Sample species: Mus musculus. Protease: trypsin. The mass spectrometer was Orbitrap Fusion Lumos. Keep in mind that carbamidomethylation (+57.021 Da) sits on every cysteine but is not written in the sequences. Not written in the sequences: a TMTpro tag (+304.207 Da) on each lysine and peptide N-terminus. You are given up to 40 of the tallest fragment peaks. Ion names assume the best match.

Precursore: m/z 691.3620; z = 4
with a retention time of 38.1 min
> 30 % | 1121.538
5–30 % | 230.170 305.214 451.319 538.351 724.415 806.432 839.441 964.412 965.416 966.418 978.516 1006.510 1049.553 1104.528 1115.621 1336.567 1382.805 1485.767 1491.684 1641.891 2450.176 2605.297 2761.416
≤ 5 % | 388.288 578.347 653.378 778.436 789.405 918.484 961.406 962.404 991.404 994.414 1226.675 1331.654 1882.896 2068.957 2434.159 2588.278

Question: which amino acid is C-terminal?
The residue is lysine (K).

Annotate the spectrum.
- y1, 451.32
- y2, 538.35
- y3, 653.38
- y4, 724.42
- y5, 839.44
- y10, 1641.89
- b4, 806.43
- b6, 1006.51
- b7, 1121.54
- b11, 1491.68
- b4-NH3, 789.41
- a4, 778.44
- a6, 978.52
- int(PSADKD), 918.48
- tag ion, 305.21

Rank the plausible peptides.
SREEAEDPSADKDADSK
ID confidence: very high

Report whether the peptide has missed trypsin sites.
Number missed: 2, directly after R2 and K12.

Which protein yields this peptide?
Bromodomain PHD finger transcription factor (Bptf, A2A654), residues 607 to 623.